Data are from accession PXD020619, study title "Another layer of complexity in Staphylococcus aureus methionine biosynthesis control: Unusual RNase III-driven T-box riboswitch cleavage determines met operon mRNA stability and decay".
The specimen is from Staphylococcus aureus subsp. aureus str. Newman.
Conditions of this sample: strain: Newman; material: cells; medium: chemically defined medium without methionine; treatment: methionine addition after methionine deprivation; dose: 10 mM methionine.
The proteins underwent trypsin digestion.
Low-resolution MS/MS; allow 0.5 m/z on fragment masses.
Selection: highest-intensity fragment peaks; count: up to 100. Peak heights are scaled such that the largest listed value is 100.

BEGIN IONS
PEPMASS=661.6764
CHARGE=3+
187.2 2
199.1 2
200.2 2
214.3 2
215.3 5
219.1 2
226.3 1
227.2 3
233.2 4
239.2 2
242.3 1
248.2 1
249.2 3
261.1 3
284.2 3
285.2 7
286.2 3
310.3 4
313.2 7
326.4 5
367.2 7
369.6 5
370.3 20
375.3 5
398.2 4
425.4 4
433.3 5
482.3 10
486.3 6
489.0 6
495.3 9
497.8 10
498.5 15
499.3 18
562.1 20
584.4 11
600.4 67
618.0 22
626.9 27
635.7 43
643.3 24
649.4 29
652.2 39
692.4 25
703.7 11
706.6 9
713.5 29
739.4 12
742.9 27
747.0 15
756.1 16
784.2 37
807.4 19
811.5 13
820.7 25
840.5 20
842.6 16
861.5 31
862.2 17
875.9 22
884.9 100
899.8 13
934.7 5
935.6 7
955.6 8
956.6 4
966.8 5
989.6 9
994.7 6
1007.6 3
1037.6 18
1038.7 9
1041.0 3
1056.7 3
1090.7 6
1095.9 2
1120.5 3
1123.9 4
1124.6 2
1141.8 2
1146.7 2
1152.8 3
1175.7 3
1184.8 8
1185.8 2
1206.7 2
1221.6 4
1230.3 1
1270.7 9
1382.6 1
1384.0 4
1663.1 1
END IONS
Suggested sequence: TLEEGQK[+8.0142]VTFEITEGQR[+10.0083] (0.99)
Modifications: a heavy SILAC label on K7 and a heavy SILAC label on R17
Elemental formula: C72[13C]12H137N17[15N]6O31
Calculated monoisotopic mass: 1982.0076 Da
Error: -0.1 ppm
Intensity explained: 52%
Cleavages seen: 12 of 16
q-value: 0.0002
Source protein: Cold shock protein CspA (cspB, A0A0H3KB01)
Labelled peaks:
  884.9 y15^2+
  600.4 y5
  635.7 b11^2+
  713.5 y6
  742.9 b13^2+
  626.9 b11-H2O^2+
  820.7 y14^2+
  692.4 b12^2+
  370.3 y3
  807.4 b14^2+
  499.3 y4
  756.1 y13^2+
  842.6 y7
  747.0 y13-H2O^2+
  811.5 y14-H2O^2+
  899.8 b16^2+
  482.3 y4-NH3
  497.8 b9^2+
  989.6 y8
  1270.7 b11
  495.3 y8^2+
  313.2 y2
  1090.7 y9
  994.7 b9
  486.3 y8-H2O^2+
  489.0 b9-H2O^2+
  215.3 b2
  1141.8 b10